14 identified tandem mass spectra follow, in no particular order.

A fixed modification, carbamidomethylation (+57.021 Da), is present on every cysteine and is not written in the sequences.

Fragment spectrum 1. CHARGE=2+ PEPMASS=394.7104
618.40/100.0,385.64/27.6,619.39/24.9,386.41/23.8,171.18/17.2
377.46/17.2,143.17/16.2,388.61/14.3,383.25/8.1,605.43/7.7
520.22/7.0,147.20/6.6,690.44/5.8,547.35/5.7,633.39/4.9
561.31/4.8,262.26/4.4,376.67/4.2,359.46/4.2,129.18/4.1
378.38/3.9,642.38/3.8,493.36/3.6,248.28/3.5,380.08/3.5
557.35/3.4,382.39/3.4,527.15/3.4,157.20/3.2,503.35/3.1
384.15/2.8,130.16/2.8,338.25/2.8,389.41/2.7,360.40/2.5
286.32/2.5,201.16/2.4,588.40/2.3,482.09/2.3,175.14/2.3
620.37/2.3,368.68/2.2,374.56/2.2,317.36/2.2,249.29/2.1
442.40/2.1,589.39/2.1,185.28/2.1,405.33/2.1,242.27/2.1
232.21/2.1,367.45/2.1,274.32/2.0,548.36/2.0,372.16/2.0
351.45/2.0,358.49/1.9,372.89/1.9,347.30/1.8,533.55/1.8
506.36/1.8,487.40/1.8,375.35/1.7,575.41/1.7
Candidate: AVDQLDK 0.99
Annotated peaks: 618.40 y5, 385.64 precursor-H2O²⁺, 619.39 y5 isotope, 171.18 b2, 143.17 a2, 147.20 y1, 262.26 y2, 129.18 y1-H2O, 642.38 b6, 503.35 y4, 286.32 b3

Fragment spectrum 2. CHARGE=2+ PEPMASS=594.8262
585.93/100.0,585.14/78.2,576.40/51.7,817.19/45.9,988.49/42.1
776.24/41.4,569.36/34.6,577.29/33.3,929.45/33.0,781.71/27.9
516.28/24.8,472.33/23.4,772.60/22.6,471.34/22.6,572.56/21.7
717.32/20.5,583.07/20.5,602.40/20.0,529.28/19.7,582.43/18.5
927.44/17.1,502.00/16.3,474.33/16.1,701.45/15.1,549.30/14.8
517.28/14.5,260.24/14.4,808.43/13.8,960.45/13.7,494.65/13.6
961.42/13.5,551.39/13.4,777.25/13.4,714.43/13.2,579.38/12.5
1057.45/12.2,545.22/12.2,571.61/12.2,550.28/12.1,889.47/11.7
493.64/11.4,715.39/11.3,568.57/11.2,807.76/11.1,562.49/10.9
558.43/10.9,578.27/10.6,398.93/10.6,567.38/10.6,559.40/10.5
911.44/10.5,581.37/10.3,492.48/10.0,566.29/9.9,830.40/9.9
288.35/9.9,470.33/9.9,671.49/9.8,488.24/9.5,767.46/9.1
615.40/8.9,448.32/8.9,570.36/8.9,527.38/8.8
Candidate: SISEAVGADVKL 0.99
Annotated peaks: 585.93 precursor-H2O²⁺, 988.49 y10, 569.36 b6-H2O, 929.45 b10, 772.60 y8, 602.40 y6, 474.33 y4, 701.45 y7, 260.24 y2 or a3, 551.39 y11²⁺, 545.22 y5, 911.44 b10-H2O, 830.40 b9, 470.33 b5-H2O, 488.24 b5, 570.36 b6-H2O isotope, 527.38 y5-H2O

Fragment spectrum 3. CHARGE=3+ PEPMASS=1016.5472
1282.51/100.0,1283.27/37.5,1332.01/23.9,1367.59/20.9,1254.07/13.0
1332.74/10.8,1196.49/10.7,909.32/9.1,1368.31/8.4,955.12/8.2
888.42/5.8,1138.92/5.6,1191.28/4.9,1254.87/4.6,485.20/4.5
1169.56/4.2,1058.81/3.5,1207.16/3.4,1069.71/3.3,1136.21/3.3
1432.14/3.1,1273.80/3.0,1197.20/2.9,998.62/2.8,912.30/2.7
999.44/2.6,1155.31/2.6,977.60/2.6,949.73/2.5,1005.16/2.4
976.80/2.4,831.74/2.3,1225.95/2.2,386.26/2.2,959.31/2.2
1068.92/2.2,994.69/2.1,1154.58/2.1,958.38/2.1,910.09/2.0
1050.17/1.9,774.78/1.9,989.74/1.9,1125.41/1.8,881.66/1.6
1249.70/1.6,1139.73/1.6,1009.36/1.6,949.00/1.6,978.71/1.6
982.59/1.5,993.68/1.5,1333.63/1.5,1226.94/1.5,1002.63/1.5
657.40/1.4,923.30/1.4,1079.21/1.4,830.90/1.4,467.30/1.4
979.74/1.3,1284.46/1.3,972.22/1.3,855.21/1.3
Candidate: NAEAVGDDCVTVGVLYALIRPVGVFLTAK 0.90
Annotated peaks: 1282.51 y24²⁺, 1332.01 y25²⁺, 1367.59 y26²⁺, 1254.07 y23²⁺, 1196.49 y22²⁺, 909.32 y17²⁺, 955.12 y27³⁺, 1138.92 y21²⁺, 485.20 b5, 1058.81 y20²⁺, 1069.71 y10-H2O, 949.73 y18-H2O²⁺, 386.26 b4

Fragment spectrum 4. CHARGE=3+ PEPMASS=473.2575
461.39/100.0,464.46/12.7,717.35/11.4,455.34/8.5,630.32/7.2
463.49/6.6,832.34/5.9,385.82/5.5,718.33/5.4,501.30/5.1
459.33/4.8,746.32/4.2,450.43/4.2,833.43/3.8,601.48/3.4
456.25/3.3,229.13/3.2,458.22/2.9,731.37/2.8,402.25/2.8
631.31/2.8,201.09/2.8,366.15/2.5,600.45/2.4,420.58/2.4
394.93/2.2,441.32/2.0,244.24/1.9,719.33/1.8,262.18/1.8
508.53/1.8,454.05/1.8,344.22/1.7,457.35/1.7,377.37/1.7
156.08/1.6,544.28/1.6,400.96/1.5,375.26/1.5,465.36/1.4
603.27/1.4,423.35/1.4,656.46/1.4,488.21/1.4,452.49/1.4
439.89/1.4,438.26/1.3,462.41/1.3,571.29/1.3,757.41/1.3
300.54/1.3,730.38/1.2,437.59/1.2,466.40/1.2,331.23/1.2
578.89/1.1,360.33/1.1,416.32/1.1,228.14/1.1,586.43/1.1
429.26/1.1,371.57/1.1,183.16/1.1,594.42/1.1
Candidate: DKLDQSTEVALAK 0.99
Annotated peaks: 630.32 y6, 501.30 y5, 459.33 b8²⁺, 731.37 y7, 402.25 y4, 631.31 y6 isotope, 201.09 y2-NH3, 366.15 y7²⁺

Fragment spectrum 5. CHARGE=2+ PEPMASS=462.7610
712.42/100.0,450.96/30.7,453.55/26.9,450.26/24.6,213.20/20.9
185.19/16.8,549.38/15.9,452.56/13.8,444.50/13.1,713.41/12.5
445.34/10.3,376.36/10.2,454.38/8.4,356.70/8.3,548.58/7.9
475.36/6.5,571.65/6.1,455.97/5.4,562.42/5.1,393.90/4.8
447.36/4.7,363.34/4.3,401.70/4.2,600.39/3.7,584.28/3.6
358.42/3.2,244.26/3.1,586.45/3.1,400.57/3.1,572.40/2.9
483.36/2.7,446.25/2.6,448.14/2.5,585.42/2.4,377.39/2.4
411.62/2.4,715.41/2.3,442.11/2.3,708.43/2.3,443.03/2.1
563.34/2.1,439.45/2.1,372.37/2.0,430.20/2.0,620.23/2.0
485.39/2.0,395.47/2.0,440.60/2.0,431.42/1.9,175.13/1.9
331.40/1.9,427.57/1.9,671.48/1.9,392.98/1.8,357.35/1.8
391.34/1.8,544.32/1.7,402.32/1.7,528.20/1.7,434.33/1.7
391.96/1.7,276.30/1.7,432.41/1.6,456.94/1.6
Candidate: VIYVSSTR 0.99
Annotated peaks: 712.42 y6, 450.26 y4, 213.20 b2, 185.19 a2, 549.38 y5, 713.41 y6 isotope, 376.36 b3, 356.70 y6²⁺, 475.36 b4, 562.42 b5, 447.36 a4, 363.34 y3, 377.39 b3 isotope, 563.34 b5 isotope

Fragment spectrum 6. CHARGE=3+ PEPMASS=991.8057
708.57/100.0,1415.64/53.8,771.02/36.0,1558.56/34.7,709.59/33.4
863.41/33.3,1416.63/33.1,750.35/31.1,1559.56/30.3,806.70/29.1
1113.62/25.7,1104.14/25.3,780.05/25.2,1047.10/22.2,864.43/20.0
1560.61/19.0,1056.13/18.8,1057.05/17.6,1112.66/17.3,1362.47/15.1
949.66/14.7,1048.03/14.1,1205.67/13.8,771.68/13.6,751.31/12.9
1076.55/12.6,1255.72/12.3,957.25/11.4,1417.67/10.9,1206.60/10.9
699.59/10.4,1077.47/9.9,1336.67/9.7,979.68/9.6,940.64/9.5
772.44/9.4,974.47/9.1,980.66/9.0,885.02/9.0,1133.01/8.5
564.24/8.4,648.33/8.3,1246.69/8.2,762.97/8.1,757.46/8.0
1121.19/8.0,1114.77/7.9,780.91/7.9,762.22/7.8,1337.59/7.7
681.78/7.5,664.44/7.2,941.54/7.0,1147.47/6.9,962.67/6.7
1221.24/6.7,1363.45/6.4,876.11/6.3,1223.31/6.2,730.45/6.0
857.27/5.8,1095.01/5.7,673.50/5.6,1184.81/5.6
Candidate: GSNTCEVHFDNTPVPLENVIGEVGGGFK 0.90
Annotated peaks: 708.57 y14²⁺, 1415.64 y14 or y26²⁺, 771.02 b14-H2O²⁺, 1558.56 b14, 863.41 y9, 750.35 y8, 1559.56 b14 isotope, 806.70 y16²⁺, 1113.62 y21²⁺, 780.05 b14²⁺, 1047.10 b19-H2O²⁺, 864.43 y9 isotope, 1056.13 b19²⁺, 1112.66 b20²⁺, 1362.47 b12, 949.66 b17²⁺, 1205.67 b22²⁺ or y12, 751.31 y8 isotope, 1076.55 y11, 1077.47 y11 isotope, 885.02 b16²⁺, 564.24 y6, 681.78 b12²⁺, 1147.47 b10, 1363.45 b12 isotope, 730.45 b13²⁺

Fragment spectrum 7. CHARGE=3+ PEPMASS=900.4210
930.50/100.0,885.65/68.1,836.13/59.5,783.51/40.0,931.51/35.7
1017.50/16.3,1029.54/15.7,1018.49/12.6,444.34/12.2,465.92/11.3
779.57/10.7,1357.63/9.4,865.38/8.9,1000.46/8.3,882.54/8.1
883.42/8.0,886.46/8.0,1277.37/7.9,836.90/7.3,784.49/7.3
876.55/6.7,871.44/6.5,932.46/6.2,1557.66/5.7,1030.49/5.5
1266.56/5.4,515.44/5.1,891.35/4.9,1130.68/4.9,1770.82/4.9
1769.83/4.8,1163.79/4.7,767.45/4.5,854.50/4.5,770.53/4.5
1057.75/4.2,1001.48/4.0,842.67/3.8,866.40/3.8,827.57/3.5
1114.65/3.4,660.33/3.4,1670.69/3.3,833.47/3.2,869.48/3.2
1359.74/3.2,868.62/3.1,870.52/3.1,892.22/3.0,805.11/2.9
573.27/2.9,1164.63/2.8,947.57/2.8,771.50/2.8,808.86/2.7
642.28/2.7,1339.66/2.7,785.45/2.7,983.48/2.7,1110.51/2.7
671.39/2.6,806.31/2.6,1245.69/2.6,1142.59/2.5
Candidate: ENTEGEYSNLEYQIVPGCIENLK 0.90
Annotated peaks: 930.50 y8, 885.65 b15²⁺, 836.13 b14²⁺, 931.51 y8 isotope, 1029.54 y9, 465.92 y8²⁺, 779.57 b13²⁺, 876.55 b15-H2O²⁺, 1557.66 b13, 1030.49 y9 isotope, 1266.56 b11, 515.44 y9²⁺, 1770.82 b15 isotope, 1769.83 b15, 1163.79 b20²⁺, 660.33 b6, 1670.69 b14, 833.47 y7, 642.28 b6-H2O, 1142.59 y10

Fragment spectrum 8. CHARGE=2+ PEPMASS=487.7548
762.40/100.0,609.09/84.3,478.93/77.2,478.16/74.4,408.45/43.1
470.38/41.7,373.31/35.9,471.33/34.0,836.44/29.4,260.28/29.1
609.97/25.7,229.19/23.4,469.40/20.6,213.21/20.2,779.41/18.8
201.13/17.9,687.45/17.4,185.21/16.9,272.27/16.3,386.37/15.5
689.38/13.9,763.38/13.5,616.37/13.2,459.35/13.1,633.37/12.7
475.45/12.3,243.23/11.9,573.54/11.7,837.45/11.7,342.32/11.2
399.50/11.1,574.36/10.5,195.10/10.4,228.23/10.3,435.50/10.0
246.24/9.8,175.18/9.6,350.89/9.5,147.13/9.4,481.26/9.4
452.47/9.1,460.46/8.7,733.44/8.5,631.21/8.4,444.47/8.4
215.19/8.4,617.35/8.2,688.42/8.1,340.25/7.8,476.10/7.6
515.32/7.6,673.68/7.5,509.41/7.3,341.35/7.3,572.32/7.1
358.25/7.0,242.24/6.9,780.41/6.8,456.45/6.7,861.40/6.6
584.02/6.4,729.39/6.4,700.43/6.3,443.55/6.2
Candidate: IVEEEEVK 0.99
Source protein: SLIT-ROBO Rho GTPase-activating protein 1 (CGI_10021472, K1Q0J3)
Annotated peaks: 762.40 y6, 478.93 precursor-H2O²⁺, 229.19 y2-NH3, 213.21 b2, 185.21 a2, 763.38 y6 isotope, 616.37 y5-NH3, 633.37 y5, 342.32 b3, 195.10 b2-H2O, 228.23 y2-H2O, 246.24 y2, 147.13 y1, 572.32 a5, 358.25 y3-NH3, 861.40 y7, 729.39 b6

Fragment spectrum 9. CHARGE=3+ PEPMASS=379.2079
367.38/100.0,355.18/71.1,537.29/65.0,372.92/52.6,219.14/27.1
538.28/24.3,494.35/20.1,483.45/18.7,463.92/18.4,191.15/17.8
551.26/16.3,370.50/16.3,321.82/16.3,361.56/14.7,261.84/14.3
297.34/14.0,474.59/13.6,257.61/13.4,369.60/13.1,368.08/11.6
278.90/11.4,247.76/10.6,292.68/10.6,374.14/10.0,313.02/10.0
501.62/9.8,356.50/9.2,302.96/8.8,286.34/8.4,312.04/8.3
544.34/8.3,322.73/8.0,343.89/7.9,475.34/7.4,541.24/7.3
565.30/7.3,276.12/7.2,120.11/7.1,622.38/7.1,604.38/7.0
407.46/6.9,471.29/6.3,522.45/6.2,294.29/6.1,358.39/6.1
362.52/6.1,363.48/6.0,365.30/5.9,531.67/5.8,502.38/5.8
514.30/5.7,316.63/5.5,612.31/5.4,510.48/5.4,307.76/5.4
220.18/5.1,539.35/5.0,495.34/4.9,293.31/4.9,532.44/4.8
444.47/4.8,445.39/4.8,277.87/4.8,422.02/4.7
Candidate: KQQEGASLFK 0.95 / DRLEGLSAFK 0.05
Annotated peaks under the best match: 367.38 y7-H2O²⁺ or b3-H2O, 494.35 y4, 321.82 b6²⁺, 257.61 b4²⁺, 247.76 y4²⁺, 286.34 b5²⁺, 312.04 y6²⁺, 565.30 y5, 120.11 Imm-F, 622.38 y6, 294.29 y2, 365.30 b7²⁺, 514.30 b4

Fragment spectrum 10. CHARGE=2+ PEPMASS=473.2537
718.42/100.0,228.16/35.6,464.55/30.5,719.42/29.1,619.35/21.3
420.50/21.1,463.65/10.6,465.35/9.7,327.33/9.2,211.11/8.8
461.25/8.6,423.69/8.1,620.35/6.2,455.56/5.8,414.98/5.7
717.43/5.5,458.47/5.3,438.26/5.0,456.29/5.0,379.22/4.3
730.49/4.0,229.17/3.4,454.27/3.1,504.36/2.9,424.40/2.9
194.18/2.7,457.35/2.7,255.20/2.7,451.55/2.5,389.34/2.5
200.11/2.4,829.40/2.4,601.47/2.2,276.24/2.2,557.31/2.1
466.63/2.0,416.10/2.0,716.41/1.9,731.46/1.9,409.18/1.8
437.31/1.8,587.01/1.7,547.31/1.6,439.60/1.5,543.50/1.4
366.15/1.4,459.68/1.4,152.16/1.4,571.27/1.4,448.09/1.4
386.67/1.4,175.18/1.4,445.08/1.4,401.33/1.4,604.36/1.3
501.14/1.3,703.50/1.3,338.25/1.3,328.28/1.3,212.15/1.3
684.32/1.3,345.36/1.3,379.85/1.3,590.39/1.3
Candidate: VQVDDLTR 0.99
Source protein: Paramyosin (CGI_10001653, K1QTC1)
Annotated peaks: 718.42 y6, 228.16 b2, 464.55 precursor-H2O²⁺, 719.42 y6 isotope, 619.35 y5, 327.33 b3, 211.11 b2-NH3, 423.69 y7²⁺, 620.35 y5 isotope, 504.36 y4, 389.34 y3, 200.11 a2, 829.40 y7-NH3, 601.47 y5-H2O, 276.24 y2, 557.31 b5

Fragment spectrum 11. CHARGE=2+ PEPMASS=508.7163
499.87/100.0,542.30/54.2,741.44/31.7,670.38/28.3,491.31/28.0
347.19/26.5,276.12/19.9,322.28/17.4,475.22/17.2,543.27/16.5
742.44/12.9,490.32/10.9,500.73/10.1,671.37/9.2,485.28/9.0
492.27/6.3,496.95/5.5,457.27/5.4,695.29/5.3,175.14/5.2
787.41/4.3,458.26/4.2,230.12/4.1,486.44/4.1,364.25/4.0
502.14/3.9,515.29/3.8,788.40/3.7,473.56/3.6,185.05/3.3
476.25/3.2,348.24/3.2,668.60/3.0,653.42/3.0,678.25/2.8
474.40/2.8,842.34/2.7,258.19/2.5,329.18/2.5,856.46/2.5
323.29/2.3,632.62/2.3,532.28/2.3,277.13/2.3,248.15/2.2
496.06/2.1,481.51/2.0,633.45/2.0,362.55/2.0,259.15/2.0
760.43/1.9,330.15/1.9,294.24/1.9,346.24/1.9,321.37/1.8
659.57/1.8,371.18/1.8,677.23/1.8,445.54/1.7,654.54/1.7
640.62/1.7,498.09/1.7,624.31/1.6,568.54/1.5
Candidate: CDAQGYFR 0.99
Annotated peaks: 499.87 precursor-H2O²⁺, 542.30 y4, 741.44 y6, 670.38 y5, 347.19 b3, 276.12 b2, 322.28 y2, 475.22 b4, 543.27 y4 isotope, 742.44 y6 isotope, 671.37 y5 isotope, 485.28 y3, 457.27 b4-H2O, 695.29 b6, 175.14 y1, 515.29 b5-NH3, 476.25 b4 isotope, 653.42 y5-NH3, 678.25 b6-NH3, 842.34 b7, 258.19 b2-H2O, 329.18 b3-H2O, 856.46 y7, 532.28 b5, 248.15 a2, 654.54 y5-NH3 isotope

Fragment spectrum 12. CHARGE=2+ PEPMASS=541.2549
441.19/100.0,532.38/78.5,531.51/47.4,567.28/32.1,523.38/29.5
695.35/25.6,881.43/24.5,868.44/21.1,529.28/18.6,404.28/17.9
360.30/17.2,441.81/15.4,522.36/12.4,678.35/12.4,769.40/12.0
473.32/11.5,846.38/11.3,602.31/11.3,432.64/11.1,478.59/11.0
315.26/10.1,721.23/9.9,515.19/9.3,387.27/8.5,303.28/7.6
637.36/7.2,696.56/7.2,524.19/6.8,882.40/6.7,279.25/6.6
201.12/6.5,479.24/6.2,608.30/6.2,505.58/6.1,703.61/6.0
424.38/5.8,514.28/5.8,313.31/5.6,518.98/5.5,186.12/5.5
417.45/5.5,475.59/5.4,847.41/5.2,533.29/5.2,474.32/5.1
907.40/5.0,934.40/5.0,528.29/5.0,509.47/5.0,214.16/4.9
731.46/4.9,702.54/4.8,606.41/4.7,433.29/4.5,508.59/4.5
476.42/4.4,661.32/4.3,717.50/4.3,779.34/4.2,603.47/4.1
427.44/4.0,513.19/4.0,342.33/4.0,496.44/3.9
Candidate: AEWQYTQR 0.99
Source protein: palmitoyl-protein hydrolase (A0A8W8I4F8)
Annotated peaks: 441.19 y6²⁺, 532.38 precursor-H2O²⁺, 567.28 y4, 695.35 y5, 881.43 y6, 404.28 y3, 678.35 b5, 515.19 b4, 387.27 b3 or y3-NH3, 303.28 y2, 882.40 y6 isotope, 201.12 b2, 907.40 b7, 661.32 b5-NH3, 779.34 b6

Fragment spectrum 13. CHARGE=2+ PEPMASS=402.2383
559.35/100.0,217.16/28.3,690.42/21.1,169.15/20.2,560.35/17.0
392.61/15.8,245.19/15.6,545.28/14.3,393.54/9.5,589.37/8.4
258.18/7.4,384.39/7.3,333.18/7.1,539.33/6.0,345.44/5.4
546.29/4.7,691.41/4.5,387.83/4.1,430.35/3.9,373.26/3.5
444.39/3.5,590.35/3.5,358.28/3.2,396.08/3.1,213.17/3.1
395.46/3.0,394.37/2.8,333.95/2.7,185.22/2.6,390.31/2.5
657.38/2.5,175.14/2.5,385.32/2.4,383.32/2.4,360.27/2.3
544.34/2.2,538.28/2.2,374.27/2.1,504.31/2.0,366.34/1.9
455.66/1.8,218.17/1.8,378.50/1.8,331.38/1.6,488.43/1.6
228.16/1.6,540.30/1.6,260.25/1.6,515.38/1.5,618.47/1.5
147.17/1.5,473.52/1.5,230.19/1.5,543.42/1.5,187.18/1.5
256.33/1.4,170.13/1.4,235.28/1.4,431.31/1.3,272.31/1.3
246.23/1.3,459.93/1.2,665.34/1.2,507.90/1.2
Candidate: LMDALLK 0.99
Annotated peaks: 559.35 y5, 217.16 a2, 690.42 y6, 560.35 y5 isotope, 245.19 b2, 691.41 y6 isotope, 373.26 y3, 444.39 y4, 657.38 b6, 360.27 b3, 544.34 b5

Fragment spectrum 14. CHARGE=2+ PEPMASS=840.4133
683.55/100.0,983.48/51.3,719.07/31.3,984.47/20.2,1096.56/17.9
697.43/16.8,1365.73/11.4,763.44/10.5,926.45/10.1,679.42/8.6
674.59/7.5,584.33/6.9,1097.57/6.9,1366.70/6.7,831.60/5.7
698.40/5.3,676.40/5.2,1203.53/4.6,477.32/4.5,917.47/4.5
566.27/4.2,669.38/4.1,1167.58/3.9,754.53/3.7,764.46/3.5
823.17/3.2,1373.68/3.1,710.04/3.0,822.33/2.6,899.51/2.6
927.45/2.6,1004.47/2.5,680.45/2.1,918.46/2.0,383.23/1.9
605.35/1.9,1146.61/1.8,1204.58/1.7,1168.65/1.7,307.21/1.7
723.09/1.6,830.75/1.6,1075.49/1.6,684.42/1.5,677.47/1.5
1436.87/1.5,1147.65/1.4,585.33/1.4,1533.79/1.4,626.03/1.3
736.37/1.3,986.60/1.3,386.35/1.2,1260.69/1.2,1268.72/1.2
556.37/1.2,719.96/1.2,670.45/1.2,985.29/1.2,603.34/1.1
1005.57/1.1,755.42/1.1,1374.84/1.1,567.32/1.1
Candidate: GWAPTAIGYSAQGLCK 0.99
Annotated peaks: 683.55 y13²⁺, 983.48 y9, 719.07 y14²⁺, 984.47 y9 isotope, 1096.56 y10, 697.43 b7, 1365.73 y13, 763.44 y7, 926.45 y8, 679.42 b7-H2O, 584.33 b6, 1097.57 y10 isotope, 1366.70 y13 isotope, 831.60 precursor-H2O²⁺, 698.40 b7 isotope, 676.40 y6, 1203.53 b12, 477.32 y4, 917.47 b9, 566.27 b6-H2O, 669.38 a7, 1167.58 y11, 754.53 b8, 764.46 y7 isotope, 1373.68 b14, 710.04 y14-H2O²⁺, 899.51 b9-H2O, 927.45 y8 isotope, 1004.47 b10, 680.45 b7-H2O isotope, 918.46 b9 isotope, 605.35 y5, 1204.58 b12 isotope, 1168.65 y11 isotope, 307.21 y2, 677.47 y6 isotope, 585.33 b6 isotope, 1533.79 b15, 1260.69 b13, 1005.57 b10 isotope, 755.42 b8 isotope, 1374.84 b14 isotope, 567.32 b6-H2O isotope

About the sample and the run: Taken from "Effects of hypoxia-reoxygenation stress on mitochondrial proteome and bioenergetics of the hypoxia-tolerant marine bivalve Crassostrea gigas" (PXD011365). The biological source of the sample is Magallana gigas. The proteins had been digested by trypsin. MS2 resolution: low (0.5 m/z tolerance).